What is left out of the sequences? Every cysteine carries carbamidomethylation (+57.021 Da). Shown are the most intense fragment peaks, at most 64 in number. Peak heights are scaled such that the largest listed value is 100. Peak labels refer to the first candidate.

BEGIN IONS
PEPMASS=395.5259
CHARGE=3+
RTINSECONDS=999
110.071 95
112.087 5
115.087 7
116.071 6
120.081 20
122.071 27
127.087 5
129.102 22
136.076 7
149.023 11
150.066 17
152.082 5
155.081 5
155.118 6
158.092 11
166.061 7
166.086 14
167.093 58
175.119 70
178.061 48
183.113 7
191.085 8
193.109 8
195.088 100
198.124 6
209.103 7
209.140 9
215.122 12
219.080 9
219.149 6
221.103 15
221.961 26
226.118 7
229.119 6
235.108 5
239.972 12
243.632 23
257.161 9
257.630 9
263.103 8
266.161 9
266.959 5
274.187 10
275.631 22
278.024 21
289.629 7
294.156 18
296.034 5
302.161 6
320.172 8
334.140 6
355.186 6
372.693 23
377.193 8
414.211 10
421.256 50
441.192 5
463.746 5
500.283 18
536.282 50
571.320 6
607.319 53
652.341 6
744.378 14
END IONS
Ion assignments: 175.119: y1; 274.187: y2; 421.256: y3; 536.282: y4; 607.319: y5; 744.378: y6; 372.693: y6^2; 195.088: b2; 294.156: b3; 441.192: b4; 289.629: b5^2; 158.092: y1-17; 257.161: y2-17; 377.193: b4-64; 167.093: a2; 266.161: a3; 209.103: int. HA; 235.108: int. DF-28; 263.103: int. DF; 334.140: int. ADF; 110.071: H immonium; 112.087: R-17 immonium; 120.081: F immonium
Suggested sequence: GHVM(+15.99)HADFVR, 0.99
Modifications: oxidation on M4; Elemental formula: C51H77N17O14S; Precursor error: +0.2 ppm; Explained intensity: 58%; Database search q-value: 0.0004

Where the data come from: Digest: trypsin. The measurements used Orbitrap Fusion Lumos as the mass spectrometer and HCD for fragmentation.